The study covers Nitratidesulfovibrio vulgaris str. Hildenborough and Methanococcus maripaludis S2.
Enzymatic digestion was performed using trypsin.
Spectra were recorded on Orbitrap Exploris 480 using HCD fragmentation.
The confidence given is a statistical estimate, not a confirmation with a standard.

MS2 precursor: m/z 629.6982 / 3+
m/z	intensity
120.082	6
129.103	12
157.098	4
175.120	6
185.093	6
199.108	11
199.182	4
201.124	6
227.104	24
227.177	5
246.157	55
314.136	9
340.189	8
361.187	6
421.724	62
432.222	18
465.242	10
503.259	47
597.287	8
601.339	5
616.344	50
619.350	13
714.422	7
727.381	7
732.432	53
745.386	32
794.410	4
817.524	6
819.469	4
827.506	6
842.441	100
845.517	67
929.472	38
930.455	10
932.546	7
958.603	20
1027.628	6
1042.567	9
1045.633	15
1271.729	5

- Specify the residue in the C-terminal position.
  Arginine [R].

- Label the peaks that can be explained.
  175.120: y1 +R, 246.157: y2 +A, 361.187: y3 +D, 432.222: y4 +A, 503.259: y5 +A, 616.344: y6 +L, 745.386: y7 +E, 842.441: y8 +P, 421.724: y8^2+, 929.472: y9 +S, 465.242: y9^2+, 1042.567: y10 +L, 619.350: b5, 732.432: b6 +L, 845.517: b7 +L, 958.603: b8 +L, 1045.633: b9 +S, 1271.729: b11 +PE, 727.381: y7-18, 601.339: b5-18, 714.422: b6-18, 827.506: b7-18, 1027.628: b9-18, 817.524: a7, 157.098: internal SP-28, 185.093: internal SP, 199.108: internal PE-28, 199.182: internal LL-28, 201.124: internal LS, 227.104: internal PE, 227.177: internal LL, 314.136: internal SPE, 340.189: internal PEL, 597.287: internal PELAAD, 120.082: imm(F)

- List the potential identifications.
  KFETLLLLSPELAADAR
Match probability: 0.99

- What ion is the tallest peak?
  Identity of m/z 842.441: y8 - the last 8 residues (PELAADAR), charge 1+.

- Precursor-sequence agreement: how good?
  From the calculated m/z, 629.6910, an error of +11.4 ppm follows.